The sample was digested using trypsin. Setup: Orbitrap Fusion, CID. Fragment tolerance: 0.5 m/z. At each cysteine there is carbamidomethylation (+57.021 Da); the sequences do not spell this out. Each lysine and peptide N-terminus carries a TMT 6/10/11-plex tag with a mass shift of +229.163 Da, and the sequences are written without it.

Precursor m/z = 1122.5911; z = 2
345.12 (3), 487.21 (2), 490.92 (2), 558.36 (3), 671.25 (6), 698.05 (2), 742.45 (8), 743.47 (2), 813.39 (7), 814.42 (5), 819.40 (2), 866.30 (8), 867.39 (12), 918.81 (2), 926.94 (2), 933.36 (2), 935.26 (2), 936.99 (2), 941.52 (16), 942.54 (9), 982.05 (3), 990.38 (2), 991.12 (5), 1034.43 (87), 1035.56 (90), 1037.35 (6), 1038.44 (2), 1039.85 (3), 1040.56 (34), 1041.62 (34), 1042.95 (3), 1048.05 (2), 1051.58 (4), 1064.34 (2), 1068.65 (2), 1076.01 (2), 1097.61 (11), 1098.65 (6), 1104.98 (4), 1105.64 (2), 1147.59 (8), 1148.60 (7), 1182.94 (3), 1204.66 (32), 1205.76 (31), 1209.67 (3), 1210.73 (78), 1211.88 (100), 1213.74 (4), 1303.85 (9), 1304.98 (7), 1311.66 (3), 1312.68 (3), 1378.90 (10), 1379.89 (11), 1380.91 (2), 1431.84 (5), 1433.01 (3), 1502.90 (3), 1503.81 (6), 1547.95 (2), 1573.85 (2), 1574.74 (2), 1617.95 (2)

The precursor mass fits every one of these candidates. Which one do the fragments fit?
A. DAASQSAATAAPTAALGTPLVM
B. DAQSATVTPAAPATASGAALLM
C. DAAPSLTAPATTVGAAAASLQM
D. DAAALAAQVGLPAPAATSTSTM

Best fit: D
How many b and y ions match? 2 for A, 1 for B, 6 for C and 22 for D.

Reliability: 0.99
Peak labels: 866.30: y9, 1034.43: y11, 1147.59: y12, 1204.66: y13, 1303.85: y14, 1431.84: y15, 1573.85: y17, 345.12: b1, 558.36: b4, 671.25: b5, 742.45: b6, 813.39: b7, 941.52: b8, 1040.56: b9, 1097.61: b10, 1210.73: b11, 1378.90: b13, 1617.95: b16, 743.47: b6+i, 814.42: b7+i, 942.54: b8+i, 1098.65: b10+i, 1148.60: y12+i, 1304.98: y14+i, 1379.89: b13+i, 1433.01: y15+i, 1574.74: y17+i